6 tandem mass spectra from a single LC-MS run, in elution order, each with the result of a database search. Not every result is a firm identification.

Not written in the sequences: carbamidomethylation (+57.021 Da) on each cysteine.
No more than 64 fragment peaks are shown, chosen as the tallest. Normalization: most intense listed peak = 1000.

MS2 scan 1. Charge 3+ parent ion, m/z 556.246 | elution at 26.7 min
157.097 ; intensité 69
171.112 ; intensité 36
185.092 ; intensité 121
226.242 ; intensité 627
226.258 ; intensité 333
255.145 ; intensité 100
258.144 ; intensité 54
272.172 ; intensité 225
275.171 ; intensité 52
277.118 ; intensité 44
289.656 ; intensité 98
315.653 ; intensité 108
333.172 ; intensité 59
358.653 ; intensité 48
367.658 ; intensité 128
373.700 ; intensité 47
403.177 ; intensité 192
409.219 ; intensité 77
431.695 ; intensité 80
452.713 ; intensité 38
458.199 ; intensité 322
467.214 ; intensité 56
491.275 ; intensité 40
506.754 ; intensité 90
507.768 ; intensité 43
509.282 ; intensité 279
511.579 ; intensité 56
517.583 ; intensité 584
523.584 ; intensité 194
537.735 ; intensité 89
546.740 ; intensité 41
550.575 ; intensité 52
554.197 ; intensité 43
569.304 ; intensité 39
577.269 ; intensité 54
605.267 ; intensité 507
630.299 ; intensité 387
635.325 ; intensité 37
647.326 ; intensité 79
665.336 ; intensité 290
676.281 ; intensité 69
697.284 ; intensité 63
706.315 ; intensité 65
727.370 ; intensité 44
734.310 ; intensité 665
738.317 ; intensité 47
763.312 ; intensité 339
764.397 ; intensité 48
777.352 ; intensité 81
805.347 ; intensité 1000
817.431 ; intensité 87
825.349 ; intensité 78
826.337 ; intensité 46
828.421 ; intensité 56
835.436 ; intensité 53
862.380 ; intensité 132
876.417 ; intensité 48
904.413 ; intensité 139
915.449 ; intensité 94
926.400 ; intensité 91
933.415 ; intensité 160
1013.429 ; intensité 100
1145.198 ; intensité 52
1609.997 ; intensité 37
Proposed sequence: RDGEFEAVSS(+79.97)PHQK
Confidence in the match: 0.99
Alternative assignments: none in contention
What each peak is:
171.11  internal-AV
255.15  y4^2
258.14  y2-NH3
275.17  y2
277.12  internal-EF
289.66  y5-H3PO4^2
333.17  y6-H3PO4^2
358.65  b6-H2O^2
367.66  b6^2
403.18  b7^2
431.70  y7^2
452.71  b8^2
458.20  b4
467.21  y8^2
491.28  y4-H2O
509.28  y4
523.58  p-H3PO4^3
550.58  p-NH3^3
577.27  a5
605.27  b5
665.34  y6-H3PO4
676.28  y5
706.32  a6
734.31  b6
763.31  y6
764.40  y7-H3PO4
777.35  a7
805.35  b7
835.44  y8-H3PO4
862.38  y7
876.42  a8
904.41  b8
933.42  y8

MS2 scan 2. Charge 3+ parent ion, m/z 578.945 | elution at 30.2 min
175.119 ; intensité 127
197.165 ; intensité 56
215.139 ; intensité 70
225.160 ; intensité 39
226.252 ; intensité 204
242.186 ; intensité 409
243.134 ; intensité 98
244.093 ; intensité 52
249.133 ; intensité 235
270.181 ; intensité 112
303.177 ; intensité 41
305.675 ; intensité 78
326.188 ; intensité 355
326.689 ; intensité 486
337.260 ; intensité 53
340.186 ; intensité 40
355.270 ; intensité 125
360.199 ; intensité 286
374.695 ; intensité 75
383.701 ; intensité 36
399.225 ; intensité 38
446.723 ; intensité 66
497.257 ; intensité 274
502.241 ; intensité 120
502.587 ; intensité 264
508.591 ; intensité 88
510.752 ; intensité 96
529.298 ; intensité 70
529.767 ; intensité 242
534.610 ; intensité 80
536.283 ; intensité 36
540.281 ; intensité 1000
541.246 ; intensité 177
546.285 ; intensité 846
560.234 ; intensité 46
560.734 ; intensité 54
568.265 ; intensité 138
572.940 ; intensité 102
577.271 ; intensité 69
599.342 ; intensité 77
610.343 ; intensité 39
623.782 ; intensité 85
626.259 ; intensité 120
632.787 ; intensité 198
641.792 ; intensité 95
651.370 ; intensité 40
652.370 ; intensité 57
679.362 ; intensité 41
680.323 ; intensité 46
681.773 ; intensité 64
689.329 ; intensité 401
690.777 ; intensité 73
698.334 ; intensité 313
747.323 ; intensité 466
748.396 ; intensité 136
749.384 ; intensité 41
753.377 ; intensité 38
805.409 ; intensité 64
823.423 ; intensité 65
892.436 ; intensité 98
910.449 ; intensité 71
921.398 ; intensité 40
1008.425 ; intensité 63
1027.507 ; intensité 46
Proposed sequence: LKLEDQSGSS(+79.97)IHGQR
Confidence in the match: 0.95
Alternative assignments: LKLEDQSGS(+79.97)SIHGQR (0.05)
What each peak is (best match):
175.12  y1
215.14  internal-LE-CO
225.16  b2-NH3
242.19  b2
243.13  internal-LE
244.09  internal-DQ
249.13  y4^2
303.18  y2
305.68  y5^2
337.26  b3-H2O
340.19  y6-H3PO4^2
355.27  b3
360.20  y3
383.70  y7-H3PO4^2
497.26  y4
541.25  y14^3
546.29  p-H3PO4^3
560.23  y10-NH3^2
560.73  y10-NH3^2 M+1
572.94  p-H2O^3
577.27  y11-H3PO4^2
599.34  b5
610.34  y5
626.26  y11^2
641.79  y12-H3PO4^2
679.36  y6-H3PO4
681.77  y12-H2O^2
690.78  y12^2
698.33  y13-H3PO4^2
747.32  y13^2
823.42  y8-H3PO4
910.45  y9-H3PO4
921.40  y8
1008.43  y9
1027.51  b10-H3PO4

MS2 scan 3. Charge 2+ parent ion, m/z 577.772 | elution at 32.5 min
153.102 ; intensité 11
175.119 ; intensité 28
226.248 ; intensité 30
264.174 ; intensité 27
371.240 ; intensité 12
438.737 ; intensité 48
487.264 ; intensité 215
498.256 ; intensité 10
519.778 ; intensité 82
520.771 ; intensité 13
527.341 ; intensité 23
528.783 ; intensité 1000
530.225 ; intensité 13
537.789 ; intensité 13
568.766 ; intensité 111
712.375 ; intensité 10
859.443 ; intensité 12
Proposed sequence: T(+79.97)PFSDRPVR
Confidence in the match: 0.99
Alternative assignments: none in contention
What each peak is:
175.12  y1
264.17  y4^2
371.24  y3
438.74  y7^2
487.26  y8^2
527.34  y4
528.78  p-H3PO4^2
530.23  b5-H3PO4
568.77  p-H2O^2
712.38  y6-NH3
859.44  y7-NH3

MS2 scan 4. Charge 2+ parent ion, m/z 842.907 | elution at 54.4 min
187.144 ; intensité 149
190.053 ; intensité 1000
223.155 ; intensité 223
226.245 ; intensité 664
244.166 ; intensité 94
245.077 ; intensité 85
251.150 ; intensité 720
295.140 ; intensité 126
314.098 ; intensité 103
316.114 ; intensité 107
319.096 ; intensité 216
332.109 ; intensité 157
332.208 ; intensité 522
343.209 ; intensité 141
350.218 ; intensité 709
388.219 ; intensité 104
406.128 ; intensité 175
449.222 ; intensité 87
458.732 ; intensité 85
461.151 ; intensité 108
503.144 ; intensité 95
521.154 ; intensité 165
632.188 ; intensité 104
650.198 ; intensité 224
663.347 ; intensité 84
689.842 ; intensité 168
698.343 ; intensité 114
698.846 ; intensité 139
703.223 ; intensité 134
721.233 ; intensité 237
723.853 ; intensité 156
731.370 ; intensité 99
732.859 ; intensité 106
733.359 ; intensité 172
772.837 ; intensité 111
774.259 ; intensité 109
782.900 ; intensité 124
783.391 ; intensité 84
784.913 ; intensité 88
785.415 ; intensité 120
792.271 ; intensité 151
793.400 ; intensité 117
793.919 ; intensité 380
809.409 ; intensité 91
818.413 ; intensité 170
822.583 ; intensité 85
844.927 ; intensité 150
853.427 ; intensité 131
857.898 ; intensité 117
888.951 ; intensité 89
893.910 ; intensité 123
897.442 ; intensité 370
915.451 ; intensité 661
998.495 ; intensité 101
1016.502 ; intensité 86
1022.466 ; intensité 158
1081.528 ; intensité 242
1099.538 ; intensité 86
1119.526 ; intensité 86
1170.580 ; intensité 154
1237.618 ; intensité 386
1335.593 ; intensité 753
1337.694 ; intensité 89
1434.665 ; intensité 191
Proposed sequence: HLVPSEPSLQSS(+79.97)PAR
Confidence in the match: 0.55
Alternative assignments: HLVPSEPSLQS(+79.97)SPAR (0.15); HLVPSEPS(+79.97)LQSSPAR (0.15)
What each peak is (best match):
223.16  a2
251.15  b2
332.21  b3-H2O
343.21  y3
350.22  b3
663.35  b6
793.92  p-H3PO4^2
1022.47  y9
1237.62  y12-H3PO4
1335.59  y12
1434.67  y13

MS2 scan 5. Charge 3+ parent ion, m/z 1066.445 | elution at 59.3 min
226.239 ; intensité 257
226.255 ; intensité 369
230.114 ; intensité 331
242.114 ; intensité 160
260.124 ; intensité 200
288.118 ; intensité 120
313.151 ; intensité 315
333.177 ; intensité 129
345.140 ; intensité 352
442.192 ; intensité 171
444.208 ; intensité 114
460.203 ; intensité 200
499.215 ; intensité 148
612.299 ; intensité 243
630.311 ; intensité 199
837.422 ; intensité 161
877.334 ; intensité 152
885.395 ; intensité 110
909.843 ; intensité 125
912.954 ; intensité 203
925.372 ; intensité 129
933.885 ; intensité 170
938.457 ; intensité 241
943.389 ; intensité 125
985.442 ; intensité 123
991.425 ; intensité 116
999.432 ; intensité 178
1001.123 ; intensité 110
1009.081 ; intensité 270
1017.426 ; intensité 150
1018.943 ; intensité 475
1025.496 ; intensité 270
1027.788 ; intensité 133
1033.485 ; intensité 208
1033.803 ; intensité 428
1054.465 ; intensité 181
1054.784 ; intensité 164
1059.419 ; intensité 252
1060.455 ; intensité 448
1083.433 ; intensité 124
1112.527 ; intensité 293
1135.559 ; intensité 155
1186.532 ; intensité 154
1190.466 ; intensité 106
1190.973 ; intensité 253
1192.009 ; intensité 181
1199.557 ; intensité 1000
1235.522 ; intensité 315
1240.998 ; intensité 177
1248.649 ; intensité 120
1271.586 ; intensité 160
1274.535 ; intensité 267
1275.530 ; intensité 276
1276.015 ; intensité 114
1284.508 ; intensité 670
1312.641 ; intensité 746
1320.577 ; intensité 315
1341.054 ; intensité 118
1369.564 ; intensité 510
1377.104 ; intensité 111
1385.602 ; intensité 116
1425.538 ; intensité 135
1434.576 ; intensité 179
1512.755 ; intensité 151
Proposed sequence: TASAEGLSTNTGEEASAIT(+79.97)HDETS(+79.97)RSTGEK
Confidence in the match: 0.10
Alternative assignments: TASAEGLSTNTGEEASAITHDET(+79.97)S(+79.97)RSTGEK (0.10); TASAEGLSTNTGEEASAITHDETS(+79.97)RS(+79.97)TGEK (0.10); TASAEGLSTNTGEEASAIT(+79.97)HDET(+79.97)SRSTGEK (0.05)
What each peak is (best match):
230.11  internal-ASA
242.11  b3-H2O
260.12  b3
288.12  internal-SAE
313.15  b4-H2O
333.18  y3
345.14  internal-SAEG
442.19  b5-H2O
460.20  b5
499.22  b6-H2O
612.30  b7-H2O
630.31  b7
925.37  y16^2
1009.08  y28^3
1033.49  b11
1190.47  y21^2
1190.97  y21^2 M+1
1192.01  y22-H3PO4^2
1235.52  y23-H3PO4^2
1241.00  y22^2
1284.51  y23^2
1320.58  y25-H3PO4^2
1341.05  y24^2
1369.56  y25^2

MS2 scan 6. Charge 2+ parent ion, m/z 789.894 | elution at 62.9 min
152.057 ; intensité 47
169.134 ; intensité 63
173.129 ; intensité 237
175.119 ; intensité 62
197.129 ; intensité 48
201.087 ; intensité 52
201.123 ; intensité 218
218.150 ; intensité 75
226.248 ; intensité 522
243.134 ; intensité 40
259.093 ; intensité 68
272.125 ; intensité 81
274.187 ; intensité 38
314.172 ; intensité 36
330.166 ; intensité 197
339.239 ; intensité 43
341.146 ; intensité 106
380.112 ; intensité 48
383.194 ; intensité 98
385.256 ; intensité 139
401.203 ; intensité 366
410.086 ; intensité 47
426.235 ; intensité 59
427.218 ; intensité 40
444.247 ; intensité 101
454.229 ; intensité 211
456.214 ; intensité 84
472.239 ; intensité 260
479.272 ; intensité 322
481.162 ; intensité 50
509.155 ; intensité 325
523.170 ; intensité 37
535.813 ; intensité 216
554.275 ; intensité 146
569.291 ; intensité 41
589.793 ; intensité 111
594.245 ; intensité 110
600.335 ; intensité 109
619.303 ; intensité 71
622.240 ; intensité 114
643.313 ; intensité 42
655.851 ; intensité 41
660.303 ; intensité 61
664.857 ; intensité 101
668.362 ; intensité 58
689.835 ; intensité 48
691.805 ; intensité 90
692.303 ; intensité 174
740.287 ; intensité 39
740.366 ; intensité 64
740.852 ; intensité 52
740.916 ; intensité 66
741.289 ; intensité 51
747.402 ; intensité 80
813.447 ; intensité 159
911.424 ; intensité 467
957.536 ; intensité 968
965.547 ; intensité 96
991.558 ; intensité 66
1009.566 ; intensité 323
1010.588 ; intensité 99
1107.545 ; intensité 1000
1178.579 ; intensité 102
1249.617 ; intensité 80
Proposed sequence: SIEAAPVPTSS(+79.97)AAVAK
Confidence in the match: 0.40
Alternative assignments: SIEAAPVPTS(+79.97)SAAVAK (0.30); SIEAAPVPT(+79.97)SSAAVAK (0.15)
What each peak is (best match):
169.13  internal-PV-CO
173.13  a2
197.13  internal-PV
201.09  internal-EA
201.12  b2
218.15  y2
243.13  internal-IE
272.13  internal-EAA
314.17  internal-IEA
330.17  b3
383.19  b4-H2O
401.20  b4
444.25  a5
454.23  b5-H2O
456.21  y9^2
472.24  b5
554.28  y11^2
569.29  b6
589.79  y12^2
668.36  b7
689.84  y14^2
747.40  b8-H2O
813.45  y9-H3PO4
911.42  y9
1009.57  y11-H3PO4
1107.55  y11
1178.58  y12
1249.62  y13

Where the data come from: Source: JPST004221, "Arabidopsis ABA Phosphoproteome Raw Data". Sample origin: Arabidopsis thaliana. Conditions of this sample: strain: Col-0; genotype: wild type; material: root; treatment: abscisic acid (ABA); dose: 50 µM; time: 0 min; extract: phosphopeptide enrichment (HAMMOC). Enzyme: trypsin. Tandem mass spectra were obtained on Q Exactive by means of HCD fragmentation.